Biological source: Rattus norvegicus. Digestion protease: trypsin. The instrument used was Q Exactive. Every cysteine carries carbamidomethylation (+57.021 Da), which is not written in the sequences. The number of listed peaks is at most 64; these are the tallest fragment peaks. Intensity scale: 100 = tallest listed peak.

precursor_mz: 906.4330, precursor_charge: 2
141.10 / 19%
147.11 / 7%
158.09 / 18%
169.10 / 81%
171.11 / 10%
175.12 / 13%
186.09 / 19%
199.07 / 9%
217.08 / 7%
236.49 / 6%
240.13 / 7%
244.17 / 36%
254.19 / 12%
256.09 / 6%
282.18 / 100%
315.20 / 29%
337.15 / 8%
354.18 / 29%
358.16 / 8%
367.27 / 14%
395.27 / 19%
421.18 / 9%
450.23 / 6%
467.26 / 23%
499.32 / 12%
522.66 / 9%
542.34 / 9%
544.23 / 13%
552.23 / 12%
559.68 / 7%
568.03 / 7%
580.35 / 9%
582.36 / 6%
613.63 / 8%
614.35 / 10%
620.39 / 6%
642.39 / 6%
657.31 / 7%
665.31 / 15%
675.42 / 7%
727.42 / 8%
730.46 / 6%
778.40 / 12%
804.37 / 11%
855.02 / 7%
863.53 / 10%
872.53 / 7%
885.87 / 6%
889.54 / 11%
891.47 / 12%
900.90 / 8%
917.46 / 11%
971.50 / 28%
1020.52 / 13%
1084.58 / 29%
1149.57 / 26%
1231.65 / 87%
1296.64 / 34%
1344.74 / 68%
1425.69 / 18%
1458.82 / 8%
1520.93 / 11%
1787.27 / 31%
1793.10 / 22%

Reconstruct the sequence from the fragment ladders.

Neutral precursor mass: 1810.851 Da, from m/z 906.4330 at charge 2+.

y ladder (C-terminus first), start = water + proton (19.018):
y1 175.12: +156.10 = R
y3 421.18: +246.06 = possibly D + M (order not shown)
y4 552.23: +131.05 = M
y5 665.31: +113.08 = L/I
y6 778.40: +113.09 = L/I
y7 891.47: +113.07 = L/I
y8 1020.52: +129.05 = E
y9 1149.57: +129.05 = E
y10 1296.64: +147.07 = F
y11 1425.69: +129.05 = E
Remaining mass between the last y ion and MH+: 386.17 = a stretch of undetermined residues

So far the sequence reads <386.17>EFEELLLM<246.06>R, with masses in place of the unread parts. Each L may be isoleucine.

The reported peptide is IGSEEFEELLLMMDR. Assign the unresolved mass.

The gap of 386.17 is IGSE, calculated 386.180.
The gap of 246.06 is MD, calculated 246.067.
The whole peptide comes to 1810.848 Da, against 1810.851 measured.

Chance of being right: 99%
Fragment ions: y1-NH3 = 158.09, b2 = 171.11, y1 = 175.12, b3-H2O = 240.13, y3 = 421.18, y4 = 552.23, y5 = 665.31, y6 = 778.40, y7 = 891.47, y8 = 1020.52, y9 = 1149.57, y10 = 1296.64, y11 = 1425.69
Further peaks fit a co-eluting peptide: NAPAIIFIDELDAIAPK [z=2] - y1 = 147.11, b2 = 186.09, y2 = 244.17, y3 = 315.20, b4 = 354.18, b5 = 467.26, y5 = 499.32, b6 = 580.35, y6 = 614.35, y9 = 971.50, y10 = 1084.58, y11 = 1231.65, y12 = 1344.74